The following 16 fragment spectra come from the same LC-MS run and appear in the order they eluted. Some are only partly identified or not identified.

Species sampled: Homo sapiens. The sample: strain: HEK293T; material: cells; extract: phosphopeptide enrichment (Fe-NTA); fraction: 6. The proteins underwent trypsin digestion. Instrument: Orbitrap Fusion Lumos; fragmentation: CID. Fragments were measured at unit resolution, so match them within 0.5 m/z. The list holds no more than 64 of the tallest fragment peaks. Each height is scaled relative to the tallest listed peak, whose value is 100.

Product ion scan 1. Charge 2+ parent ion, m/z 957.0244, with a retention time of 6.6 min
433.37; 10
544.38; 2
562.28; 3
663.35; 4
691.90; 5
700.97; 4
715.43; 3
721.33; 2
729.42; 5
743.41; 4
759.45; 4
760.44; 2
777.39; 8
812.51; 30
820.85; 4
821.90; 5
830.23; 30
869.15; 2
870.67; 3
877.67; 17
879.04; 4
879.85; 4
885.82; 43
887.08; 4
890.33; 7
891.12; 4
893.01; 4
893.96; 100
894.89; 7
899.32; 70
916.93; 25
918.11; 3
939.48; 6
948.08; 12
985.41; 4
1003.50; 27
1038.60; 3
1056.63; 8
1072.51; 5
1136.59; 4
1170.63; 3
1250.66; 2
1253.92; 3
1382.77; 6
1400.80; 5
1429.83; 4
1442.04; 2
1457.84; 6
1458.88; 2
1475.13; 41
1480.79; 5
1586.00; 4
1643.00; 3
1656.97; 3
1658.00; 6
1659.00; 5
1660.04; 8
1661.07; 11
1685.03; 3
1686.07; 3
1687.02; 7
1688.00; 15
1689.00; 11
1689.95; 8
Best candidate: (+229.16)-RK(+229.16)S(+79.97)PENTEGK(+229.16) - 0.99
Cleavages seen: 6 of 9 | Species: Homo sapiens | Residues whose order the peaks leave open: R1-K2, P4-E5, G9-K10
Identified fragments: 433.37: y2, 544.38: y3-H2O, 562.28: y3, 663.35: y4, 691.90: b8-H3PO4(2+), 743.41: b2, 759.45: y5-H2O, 777.39: y5, 812.51: b3-H3PO4, 948.08: prec-H2O(2+), 985.41: y7-H2O, 1003.50: y7, 1038.60: b5-H3PO4, 1072.51: y8-H3PO4, 1136.59: b5, 1170.63: y8, 1250.66: b6, 1382.77: b8-H3PO4, 1429.83: y9-H3PO4, 1480.79: b8

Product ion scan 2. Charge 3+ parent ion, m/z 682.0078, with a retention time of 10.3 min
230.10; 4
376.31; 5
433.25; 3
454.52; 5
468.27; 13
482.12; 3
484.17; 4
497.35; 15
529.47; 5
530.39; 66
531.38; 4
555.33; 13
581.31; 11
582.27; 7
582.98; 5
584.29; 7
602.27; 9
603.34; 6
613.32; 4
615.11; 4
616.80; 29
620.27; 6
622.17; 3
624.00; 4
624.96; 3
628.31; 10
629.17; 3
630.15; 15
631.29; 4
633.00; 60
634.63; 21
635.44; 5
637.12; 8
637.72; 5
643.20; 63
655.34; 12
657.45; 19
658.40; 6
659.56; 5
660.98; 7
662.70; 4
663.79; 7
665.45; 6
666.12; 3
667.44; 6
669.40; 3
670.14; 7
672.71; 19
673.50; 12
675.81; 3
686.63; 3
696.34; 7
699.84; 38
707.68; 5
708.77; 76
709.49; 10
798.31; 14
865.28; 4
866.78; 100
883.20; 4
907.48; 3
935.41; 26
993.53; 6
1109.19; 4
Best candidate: (+229.16)-SPSEPAHPEATT(+79.97)PGK(+229.16) - 0.90; (+229.16)-SPSEPAHPEAT(+79.97)TPGK(+229.16) - 0.10
Positional isomers that this scan does not fully resolve.
Cleavages seen: 9 of 14 | Species: Homo sapiens | Residues whose order the peaks leave open: S1-E4, P5-A6, P8-E9
Identified fragments (first sequence): 376.31: y1, 433.25: y2, 468.27: b7(2+), 530.39: y3, 531.38: y3 M+1, 555.33: y8(2+), 581.31: b9(2+), 602.27: a4, 613.32: y4-H3PO4, 616.80: b10(2+), 624.00: y9(2+), 630.15: b4, 631.29: b4 M+1, 667.44: b11(2+), 708.77: b12-H3PO4(2+), 798.31: b6, 935.41: b7

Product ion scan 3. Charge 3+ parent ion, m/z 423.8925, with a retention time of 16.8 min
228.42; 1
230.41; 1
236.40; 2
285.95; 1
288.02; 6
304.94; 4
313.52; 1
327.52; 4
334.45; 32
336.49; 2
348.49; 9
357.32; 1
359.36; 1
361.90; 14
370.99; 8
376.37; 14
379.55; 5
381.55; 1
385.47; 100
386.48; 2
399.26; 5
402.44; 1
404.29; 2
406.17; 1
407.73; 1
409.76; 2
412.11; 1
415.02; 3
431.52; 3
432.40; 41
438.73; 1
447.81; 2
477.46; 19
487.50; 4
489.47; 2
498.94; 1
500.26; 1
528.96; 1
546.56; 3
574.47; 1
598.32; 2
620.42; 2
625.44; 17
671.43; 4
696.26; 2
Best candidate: (+229.16)-MAPS(+79.97)PTK(+229.16) - 0.99
Cleavages seen: 4 of 6 | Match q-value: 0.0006 | Residues whose order the peaks leave open: M1-A2, P3-S4
Identified fragments: 288.02: y3(2+), 348.49: b5-H3PO4(2+), 370.99: y5-H3PO4(2+) or y4(2+), 376.37: y1, 432.40: b2, 477.46: y2, 598.32: b4-H3PO4

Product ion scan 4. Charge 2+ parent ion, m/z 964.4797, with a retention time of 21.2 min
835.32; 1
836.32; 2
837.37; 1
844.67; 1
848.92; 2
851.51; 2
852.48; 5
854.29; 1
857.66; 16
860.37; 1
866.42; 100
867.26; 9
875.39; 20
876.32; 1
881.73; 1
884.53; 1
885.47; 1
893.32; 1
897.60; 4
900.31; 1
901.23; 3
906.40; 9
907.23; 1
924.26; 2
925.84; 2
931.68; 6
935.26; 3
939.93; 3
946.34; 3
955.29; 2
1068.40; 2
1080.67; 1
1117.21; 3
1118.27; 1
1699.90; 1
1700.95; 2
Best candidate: (+229.16)-RQS(+79.97)S(+79.97)SRFNLSK(+229.16) - 0.60; (+229.16)-RQS(+79.97)SS(+79.97)RFNLSK(+229.16) - 0.10; (+229.16)-RQSS(+79.97)S(+79.97)RFNLSK(+229.16) - 0.10
Positional isomers that this scan does not fully resolve.
Identified fragments (first sequence): 837.37: b5-H3PO4, 935.26: b5

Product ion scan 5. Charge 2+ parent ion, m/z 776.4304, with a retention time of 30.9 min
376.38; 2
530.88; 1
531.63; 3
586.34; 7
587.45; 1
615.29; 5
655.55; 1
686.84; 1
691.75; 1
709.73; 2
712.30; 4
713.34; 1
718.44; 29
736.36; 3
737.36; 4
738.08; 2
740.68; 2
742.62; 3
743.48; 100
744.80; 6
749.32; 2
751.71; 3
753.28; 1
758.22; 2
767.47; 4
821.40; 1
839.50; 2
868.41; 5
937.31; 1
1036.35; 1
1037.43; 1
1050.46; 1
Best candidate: (+229.16)-INSAPSS(+79.97)PIK(+229.16) - 0.90
Cleavages seen: 3 of 9 | Species: Homo sapiens | Residues whose order the peaks leave open: I1-A4, S6-S7, P8-K10
Identified fragments: 586.34: y3, 587.45: y3 M+1, 615.29: b4, 712.30: b5, 713.34: b5 M+1, 736.36: y4-NH3, 767.47: prec-H2O(2+), 839.50: y6-H3PO4, 868.41: b7-H3PO4

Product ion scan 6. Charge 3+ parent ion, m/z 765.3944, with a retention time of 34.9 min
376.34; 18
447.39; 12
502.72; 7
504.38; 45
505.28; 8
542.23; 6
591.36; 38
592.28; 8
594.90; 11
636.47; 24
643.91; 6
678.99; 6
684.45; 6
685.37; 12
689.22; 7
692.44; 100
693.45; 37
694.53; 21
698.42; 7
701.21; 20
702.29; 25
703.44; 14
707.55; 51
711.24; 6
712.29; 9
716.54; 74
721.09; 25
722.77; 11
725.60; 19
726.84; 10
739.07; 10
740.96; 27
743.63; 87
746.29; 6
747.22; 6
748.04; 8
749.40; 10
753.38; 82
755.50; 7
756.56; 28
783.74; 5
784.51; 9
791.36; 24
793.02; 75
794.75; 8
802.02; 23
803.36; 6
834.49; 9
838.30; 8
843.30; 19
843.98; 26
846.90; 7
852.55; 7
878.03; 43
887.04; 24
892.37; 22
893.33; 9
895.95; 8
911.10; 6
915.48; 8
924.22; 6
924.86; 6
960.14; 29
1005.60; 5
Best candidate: (+229.16)-RSSFSEGQT(+79.97)LTVTSGAK(+229.16) - 0.30; (+229.16)-RS(+79.97)SFSEGQTLTVTSGAK(+229.16) - 0.25; (+229.16)-RSSFS(+79.97)EGQTLTVTSGAK(+229.16) - 0.25; (+229.16)-RSS(+79.97)FSEGQTLTVTSGAK(+229.16) - 0.10
Positional isomers that this scan does not fully resolve.
Species: Homo sapiens
Identified fragments (first sequence): 376.34: y1, 447.39: y2, 504.38: y3, 505.28: y3 M+1, 542.23: b3-H2O, 591.36: y4, 592.28: y4 M+1, 636.47: b9-H2O(2+), 692.44: y5, 693.45: y5 M+1, 702.29: b10(2+) or y12-H3PO4(2+), 707.55: b4, 743.63: b11-H2O(2+), 753.38: b12-H3PO4(2+), 791.36: y6, 793.02: b12-H2O(2+), 802.02: b12(2+), 803.36: b13-H3PO4(2+), 846.90: b14-H3PO4(2+), 852.55: b13(2+), 887.04: b14-H2O(2+), 892.37: y7, 893.33: y7 M+1, 895.95: b14(2+), 911.10: b16-H3PO4(2+), 960.14: b16(2+), 1005.60: y8

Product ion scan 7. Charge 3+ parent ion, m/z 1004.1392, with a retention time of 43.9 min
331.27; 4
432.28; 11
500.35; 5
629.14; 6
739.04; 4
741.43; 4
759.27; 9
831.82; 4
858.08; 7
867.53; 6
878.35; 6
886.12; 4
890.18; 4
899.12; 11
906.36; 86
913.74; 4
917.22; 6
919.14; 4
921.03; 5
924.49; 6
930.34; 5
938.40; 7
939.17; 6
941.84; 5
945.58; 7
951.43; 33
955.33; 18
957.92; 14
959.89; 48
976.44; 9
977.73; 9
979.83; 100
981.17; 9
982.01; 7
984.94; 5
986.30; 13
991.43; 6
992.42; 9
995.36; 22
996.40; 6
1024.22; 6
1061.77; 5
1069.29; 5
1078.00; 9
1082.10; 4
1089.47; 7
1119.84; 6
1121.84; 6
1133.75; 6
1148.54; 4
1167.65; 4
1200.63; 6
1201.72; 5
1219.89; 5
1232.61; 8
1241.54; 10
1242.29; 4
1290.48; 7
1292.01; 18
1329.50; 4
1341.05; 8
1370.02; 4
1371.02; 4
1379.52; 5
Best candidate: (+229.16)-SDTPEVHPPLPISQS(+79.97)PENESNDRR - 0.55; (+229.16)-SDTPEVHPPLPISQSPENES(+79.97)NDRR - 0.25; (+229.16)-SDTPEVHPPLPIS(+79.97)QSPENESNDRR - 0.20
Positional isomers that this scan does not fully resolve.
Species: Homo sapiens
Identified fragments (first sequence): 331.27: y2, 432.28: b2, 629.14: y5-H2O, 759.27: b5, 890.18: y7, 899.12: b15-H3PO4(2+), 959.89: y16(2+), 995.36: b7, 1069.29: b18-H3PO4(2+), 1078.00: y19-H3PO4(2+), 1133.75: b19-H3PO4(2+), 1241.54: y22-H3PO4(2+), 1292.01: b22-H3PO4(2+)

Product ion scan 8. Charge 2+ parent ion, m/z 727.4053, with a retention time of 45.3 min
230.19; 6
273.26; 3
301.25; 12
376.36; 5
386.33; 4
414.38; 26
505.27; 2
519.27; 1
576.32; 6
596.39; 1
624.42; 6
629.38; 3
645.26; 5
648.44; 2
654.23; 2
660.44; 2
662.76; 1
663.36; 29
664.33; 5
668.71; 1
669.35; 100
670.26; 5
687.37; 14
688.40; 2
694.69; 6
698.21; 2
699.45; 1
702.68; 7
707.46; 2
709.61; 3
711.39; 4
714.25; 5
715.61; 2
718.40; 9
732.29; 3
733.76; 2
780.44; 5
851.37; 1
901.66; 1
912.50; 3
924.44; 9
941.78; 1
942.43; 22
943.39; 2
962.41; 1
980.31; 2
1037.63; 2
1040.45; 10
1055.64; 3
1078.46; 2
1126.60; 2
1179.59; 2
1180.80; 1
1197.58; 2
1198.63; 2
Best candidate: (+229.16)-ALPLSS(+79.97)AEK(+229.16) - 0.75; (+229.16)-ALPLS(+79.97)SAEK(+229.16) - 0.20
Positional isomers that this scan does not fully resolve.
Species: Homo sapiens
Identified fragments (first sequence): 273.26: a1, 301.25: b1, 376.36: y1, 386.33: a2, 414.38: b2, 505.27: y2, 576.32: y3, 624.42: b4, 645.26: y4-H3PO4, 711.39: b5, 718.40: prec-H2O(2+), 732.29: y5-H3PO4, 780.44: b6-H3PO4, 942.43: y7-H3PO4, 1040.45: y7, 1055.64: y8-H3PO4

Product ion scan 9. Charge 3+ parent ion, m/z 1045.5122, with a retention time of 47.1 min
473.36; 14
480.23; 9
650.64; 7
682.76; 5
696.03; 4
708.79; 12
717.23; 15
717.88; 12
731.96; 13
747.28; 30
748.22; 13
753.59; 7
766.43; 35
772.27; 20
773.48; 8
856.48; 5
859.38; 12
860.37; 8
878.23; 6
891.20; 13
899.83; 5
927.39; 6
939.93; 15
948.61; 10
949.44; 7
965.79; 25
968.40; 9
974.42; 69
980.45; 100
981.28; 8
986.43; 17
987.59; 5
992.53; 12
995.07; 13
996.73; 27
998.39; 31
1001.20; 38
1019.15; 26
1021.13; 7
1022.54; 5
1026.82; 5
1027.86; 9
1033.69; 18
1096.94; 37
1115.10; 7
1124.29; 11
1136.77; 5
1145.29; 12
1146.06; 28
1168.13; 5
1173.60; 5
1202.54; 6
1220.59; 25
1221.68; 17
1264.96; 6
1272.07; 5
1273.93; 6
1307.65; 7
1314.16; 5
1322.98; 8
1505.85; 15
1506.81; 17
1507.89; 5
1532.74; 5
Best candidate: (+229.16)-YSPTS(+79.97)PK(+229.16)YS(+79.97)PTSPTYSPTTPK(+229.16) - 0.70; (+229.16)-YS(+79.97)PTSPK(+229.16)YS(+79.97)PTSPTYSPTTPK(+229.16) - 0.15; (+229.16)-YSPT(+79.97)SPK(+229.16)YS(+79.97)PTSPTYSPTTPK(+229.16) - 0.10
Positional isomers that this scan does not fully resolve.
Species: Homo sapiens
Identified fragments (first sequence): 473.36: y2, 480.23: b2, 682.76: b8-H3PO4(2+), 696.03: y11-H2O(2+), 731.96: b8(2+) or y15(3+), 747.28: b5-H3PO4, 748.22: b5-H3PO4 M+1, 753.59: y12(2+), 766.43: b9-H3PO4(2+), 772.27: y5, 859.38: y6, 860.37: y6 M+1, 1022.54: y7, 1096.94: y15(2+), 1136.77: y16-H2O(2+), 1146.06: y16(2+), 1202.54: y9-H2O, 1220.59: y9, 1221.68: y9 M+1, 1272.07: b18-H2O(2+), 1307.65: y10, 1505.85: y12, 1506.81: y12 M+1

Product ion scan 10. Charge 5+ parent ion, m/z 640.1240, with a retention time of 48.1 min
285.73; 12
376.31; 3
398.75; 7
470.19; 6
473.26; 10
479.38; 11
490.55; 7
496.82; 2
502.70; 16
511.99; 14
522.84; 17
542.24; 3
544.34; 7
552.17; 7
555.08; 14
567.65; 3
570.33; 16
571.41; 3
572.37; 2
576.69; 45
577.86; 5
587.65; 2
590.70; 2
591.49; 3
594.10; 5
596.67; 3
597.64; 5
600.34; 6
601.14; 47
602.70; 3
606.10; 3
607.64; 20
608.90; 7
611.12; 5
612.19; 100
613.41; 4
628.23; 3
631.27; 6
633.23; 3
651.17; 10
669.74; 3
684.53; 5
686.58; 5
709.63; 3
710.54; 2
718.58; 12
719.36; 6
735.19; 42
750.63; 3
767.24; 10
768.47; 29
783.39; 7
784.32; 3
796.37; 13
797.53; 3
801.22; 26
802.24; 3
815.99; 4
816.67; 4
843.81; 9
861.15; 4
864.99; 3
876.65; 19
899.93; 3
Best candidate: (+229.16)-AASS(+79.97)DQLRDNS(+79.97)PPPAFK(+229.16)PEPPK(+229.16) - 0.50; (+229.16)-AAS(+79.97)SDQLRDNS(+79.97)PPPAFK(+229.16)PEPPK(+229.16) - 0.45
Positional isomers that this scan does not fully resolve.
Species: Homo sapiens
Identified fragments (first sequence): 285.73: y3(2+), 376.31: y1, 473.26: y2, 555.08: y11(3+), 570.33: y3, 571.41: y3 M+1, 651.17: y7(2+), 735.19: y9(2+), 767.24: b12-H3PO4(2+), 796.37: y5, 797.53: y5 M+1, 801.22: b17(3+), 815.99: b13-H3PO4(2+), 876.65: b19(3+), 899.93: b15-H3PO4(2+)

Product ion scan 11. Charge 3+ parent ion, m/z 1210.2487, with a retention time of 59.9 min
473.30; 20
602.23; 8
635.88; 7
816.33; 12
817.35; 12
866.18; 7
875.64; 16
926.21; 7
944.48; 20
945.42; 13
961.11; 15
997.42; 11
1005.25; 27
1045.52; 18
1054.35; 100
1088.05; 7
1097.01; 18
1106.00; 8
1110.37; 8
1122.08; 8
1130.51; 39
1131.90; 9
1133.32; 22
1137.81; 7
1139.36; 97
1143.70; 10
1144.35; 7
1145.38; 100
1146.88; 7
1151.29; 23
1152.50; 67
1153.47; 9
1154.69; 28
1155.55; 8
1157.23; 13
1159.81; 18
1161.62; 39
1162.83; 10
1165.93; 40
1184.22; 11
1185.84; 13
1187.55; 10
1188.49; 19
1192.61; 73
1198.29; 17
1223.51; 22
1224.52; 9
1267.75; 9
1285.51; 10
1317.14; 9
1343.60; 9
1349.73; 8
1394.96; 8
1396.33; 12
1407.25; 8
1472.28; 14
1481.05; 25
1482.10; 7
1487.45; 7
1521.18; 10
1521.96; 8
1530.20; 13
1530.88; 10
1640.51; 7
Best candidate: (+229.16)-ELGTGEQPLSPTTATS(+79.97)PYGGGHALAGQTS(+79.97)PK(+229.16) - 0.35; (+229.16)-ELGTGEQPLS(+79.97)PTTATSPYGGGHALAGQTS(+79.97)PK(+229.16) - 0.20; (+229.16)-ELGTGEQPLSPTT(+79.97)ATSPYGGGHALAGQTS(+79.97)PK(+229.16) - 0.10; (+229.16)-ELGTGEQPLSPT(+79.97)TATSPYGGGHALAGQTS(+79.97)PK(+229.16) - 0.10
Positional isomers that this scan does not fully resolve.
Identified fragments (first sequence): 473.30: y2, 816.33: b6, 875.64: y15(2+), 944.48: b7, 945.42: b7 M+1, 997.42: y7, 1097.01: y20-H3PO4(2+), 1110.37: y8, 1146.88: b21-H2O(2+), 1154.69: b9, 1155.55: b9 M+1, 1223.51: b10-H2O, 1267.75: b24-H3PO4(2+), 1407.25: y25(2+), 1530.20: y29-H3PO4(2+) or b29-H3PO4(2+)

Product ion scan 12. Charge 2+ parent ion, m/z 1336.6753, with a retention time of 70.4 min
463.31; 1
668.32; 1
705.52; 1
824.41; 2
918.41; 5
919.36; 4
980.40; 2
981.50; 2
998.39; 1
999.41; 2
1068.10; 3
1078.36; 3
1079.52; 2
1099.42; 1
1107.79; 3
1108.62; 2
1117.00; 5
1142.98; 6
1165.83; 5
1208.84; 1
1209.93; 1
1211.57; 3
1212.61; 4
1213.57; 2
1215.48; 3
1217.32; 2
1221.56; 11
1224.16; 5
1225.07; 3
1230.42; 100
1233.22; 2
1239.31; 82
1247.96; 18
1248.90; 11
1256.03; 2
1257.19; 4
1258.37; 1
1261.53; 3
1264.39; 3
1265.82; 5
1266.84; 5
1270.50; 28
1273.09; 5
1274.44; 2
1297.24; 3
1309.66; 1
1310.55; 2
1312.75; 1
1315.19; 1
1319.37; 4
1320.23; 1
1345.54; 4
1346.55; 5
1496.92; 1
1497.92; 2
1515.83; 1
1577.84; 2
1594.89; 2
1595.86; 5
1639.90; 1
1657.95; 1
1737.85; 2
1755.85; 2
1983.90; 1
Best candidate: (+229.16)-LPNNS(+79.97)SRPSTPT(+79.97)INVLESK(+229.16) - 0.50; (+229.16)-LPNNSS(+79.97)RPSTPT(+79.97)INVLESK(+229.16) - 0.30
Positional isomers that this scan does not fully resolve.
Identified fragments (first sequence): 463.31: y2, 824.41: b6-H3PO4, 918.41: y6, 919.36: y6 M+1, 1068.10: y17-H3PO4(2+), 1078.36: b7, 1079.52: b7 M+1, 1165.83: y18(2+), 1211.57: y9-H3PO4, 1212.61: y8, 1213.57: y8 M+1, 1265.82: b10-H3PO4, 1312.75: y10-H3PO4, 1345.54: b10-H2O, 1346.55: b10-NH3, 1496.92: y12-H3PO4, 1594.89: y12

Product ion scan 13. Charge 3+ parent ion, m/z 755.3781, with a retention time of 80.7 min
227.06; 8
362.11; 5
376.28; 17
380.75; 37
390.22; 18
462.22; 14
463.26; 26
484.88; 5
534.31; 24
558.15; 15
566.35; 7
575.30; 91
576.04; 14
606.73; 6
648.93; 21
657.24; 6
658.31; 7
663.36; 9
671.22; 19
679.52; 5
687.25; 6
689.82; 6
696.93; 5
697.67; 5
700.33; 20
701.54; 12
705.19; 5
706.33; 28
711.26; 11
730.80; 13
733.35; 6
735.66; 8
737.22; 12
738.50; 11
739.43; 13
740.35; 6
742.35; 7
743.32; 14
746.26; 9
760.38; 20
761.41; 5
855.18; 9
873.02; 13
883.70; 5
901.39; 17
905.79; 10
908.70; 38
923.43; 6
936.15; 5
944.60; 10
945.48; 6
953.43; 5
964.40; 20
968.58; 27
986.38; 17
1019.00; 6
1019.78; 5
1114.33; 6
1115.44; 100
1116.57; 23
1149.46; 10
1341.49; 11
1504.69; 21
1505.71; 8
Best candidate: (+229.16)-STPPY(+79.97)LFPEYPEASK(+229.16) - 0.65; (+229.16)-ST(+79.97)PPYLFPEYPEASK(+229.16) - 0.25
Positional isomers that this scan does not fully resolve.
Species: Homo sapiens
Identified fragments (first sequence): 376.28: y1, 380.75: y5(2+), 390.22: a2, 462.22: y6(2+), 463.26: y2, 534.31: y3, 558.15: b7(2+), 566.35: y8-H2O(2+), 575.30: y8(2+), 606.73: b8(2+), 648.93: y9(2+), 663.36: y4, 671.22: b9(2+), 742.35: y5-H2O, 760.38: y5, 761.41: y5 M+1, 901.39: b13(2+), 923.43: y6, 936.15: b14-H2O(2+), 968.58: b6, 1115.44: b7, 1116.57: b7 M+1, 1149.46: y8, 1341.49: b9, 1504.69: b10, 1505.71: b10 M+1

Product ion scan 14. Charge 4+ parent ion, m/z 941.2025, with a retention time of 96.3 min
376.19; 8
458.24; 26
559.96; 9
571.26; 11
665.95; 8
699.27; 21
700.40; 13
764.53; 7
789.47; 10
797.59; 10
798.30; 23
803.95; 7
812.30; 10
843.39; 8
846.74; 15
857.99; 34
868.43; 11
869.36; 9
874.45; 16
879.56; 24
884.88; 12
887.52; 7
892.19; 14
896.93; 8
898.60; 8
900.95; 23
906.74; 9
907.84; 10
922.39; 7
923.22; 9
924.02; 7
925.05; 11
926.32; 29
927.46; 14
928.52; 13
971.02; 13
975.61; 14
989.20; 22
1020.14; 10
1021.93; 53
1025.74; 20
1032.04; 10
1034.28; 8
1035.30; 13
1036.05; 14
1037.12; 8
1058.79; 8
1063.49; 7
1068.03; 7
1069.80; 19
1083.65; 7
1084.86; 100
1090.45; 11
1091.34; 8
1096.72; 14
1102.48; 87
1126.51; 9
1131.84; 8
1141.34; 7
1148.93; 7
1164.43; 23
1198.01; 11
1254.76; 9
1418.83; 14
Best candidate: (+229.16)-K(+229.16)SEEWPDWS(+79.97)EPEEPENQTVNIQIWPR - 0.95
Cleavages seen: 13 of 25 | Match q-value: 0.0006 | Species: Homo sapiens | Residues whose order the peaks leave open: K1-W5, P6-D7, W8-E10, P11-E12, P14-E15, N16-Q17, W24-R26
Identified fragments: 458.24: y3, 559.96: b5(2+), 571.26: y4, 665.95: b7(2+), 699.27: y5, 798.30: y13(2+), 812.30: y6, 857.99: b10-H3PO4(2+), 906.74: b11-H3PO4(2+) or b10(2+), 926.32: y7, 927.46: y7 M+1, 971.02: b12-H3PO4(2+), 975.61: y16(2+), 1020.14: b12(2+), 1025.74: y8, 1084.86: b13(2+), 1126.51: y9, 1148.93: b15-H3PO4(2+), 1198.01: b15(2+), 1254.76: y10 or b16(2+), 1418.83: b19(2+)

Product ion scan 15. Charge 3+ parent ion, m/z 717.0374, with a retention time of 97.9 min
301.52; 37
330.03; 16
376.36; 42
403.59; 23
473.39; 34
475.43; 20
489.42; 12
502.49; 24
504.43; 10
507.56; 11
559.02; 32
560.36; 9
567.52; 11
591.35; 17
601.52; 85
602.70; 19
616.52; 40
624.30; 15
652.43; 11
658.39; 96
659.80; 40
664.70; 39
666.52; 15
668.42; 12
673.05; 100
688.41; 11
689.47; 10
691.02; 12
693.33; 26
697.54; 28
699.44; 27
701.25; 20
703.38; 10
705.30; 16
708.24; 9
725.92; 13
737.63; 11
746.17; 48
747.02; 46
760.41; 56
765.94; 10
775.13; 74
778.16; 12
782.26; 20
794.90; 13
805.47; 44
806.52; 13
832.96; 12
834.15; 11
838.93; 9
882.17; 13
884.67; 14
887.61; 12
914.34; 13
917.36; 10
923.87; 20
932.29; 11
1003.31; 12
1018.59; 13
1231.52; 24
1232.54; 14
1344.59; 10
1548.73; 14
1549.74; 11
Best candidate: (+229.16)-YSDGS(+79.97)IALDIFGPQK(+229.16) - 0.55; (+229.16)-YS(+79.97)DGSIALDIFGPQK(+229.16) - 0.40
Positional isomers that this scan does not fully resolve.
Species: Homo sapiens
Identified fragments (first sequence): 376.36: y1, 502.49: b7(2+), 504.43: y2, 559.02: b8(2+), 567.52: b9-H3PO4(2+), 601.52: y3, 602.70: y3 M+1, 616.52: b9(2+), 624.30: a4 or b10-H3PO4(2+), 652.43: b4, 658.39: y4, 673.05: b10(2+), 697.54: b11-H3PO4(2+), 725.92: b12-H3PO4(2+), 746.17: b11(2+), 765.94: b12-H2O(2+), 775.13: b12(2+), 778.16: y12(2+), 805.47: y5, 806.52: y5 M+1, 838.93: b14-H3PO4(2+), 887.61: b14(2+), 914.34: b6-H2O, 932.29: b6, 1003.31: b7, 1018.59: b8-H3PO4, 1231.52: b9, 1232.54: b9 M+1, 1344.59: b10, 1548.73: b12, 1549.74: b12 M+1

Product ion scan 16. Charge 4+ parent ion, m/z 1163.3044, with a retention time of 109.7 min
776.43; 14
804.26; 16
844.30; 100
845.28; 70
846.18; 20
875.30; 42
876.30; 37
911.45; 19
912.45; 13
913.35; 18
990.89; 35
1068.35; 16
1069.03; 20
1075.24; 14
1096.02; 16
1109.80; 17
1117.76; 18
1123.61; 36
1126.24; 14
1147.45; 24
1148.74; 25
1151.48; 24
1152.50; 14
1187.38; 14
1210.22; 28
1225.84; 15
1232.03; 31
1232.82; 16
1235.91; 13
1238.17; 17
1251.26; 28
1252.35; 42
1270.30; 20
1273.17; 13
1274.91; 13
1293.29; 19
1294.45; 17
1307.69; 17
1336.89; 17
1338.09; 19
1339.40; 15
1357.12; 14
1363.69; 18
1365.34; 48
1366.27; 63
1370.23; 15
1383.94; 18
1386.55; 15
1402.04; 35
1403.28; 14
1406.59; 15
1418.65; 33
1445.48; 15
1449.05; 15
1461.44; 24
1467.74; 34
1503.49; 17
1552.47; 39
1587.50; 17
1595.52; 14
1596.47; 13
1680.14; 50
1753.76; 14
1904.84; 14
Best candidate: (+229.16)-TGTWEAPVDSSTSGLEQDVAQLNIAEQNWS(+79.97)PGQPSFLQPR - 0.85
Cleavages seen: 9 of 39 | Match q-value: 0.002 | Species: Homo sapiens | Residues whose order the peaks leave open: T1-E5, P7-T12, S13-E16, D18-I24, A25-W29, P31-Q33, P34-R40
Identified fragments: 804.26: b5, 844.30: y7, 845.28: y7 M+1, 875.30: b6, 1126.24: y10, 1293.29: y11, 1294.45: y11 M+1, 1338.09: y23(2+), 1365.34: b24(2+), 1402.04: y24(2+), 1461.44: b12 or y12-H2O, 1595.52: y28(2+), 1753.76: b30-H2O(2+)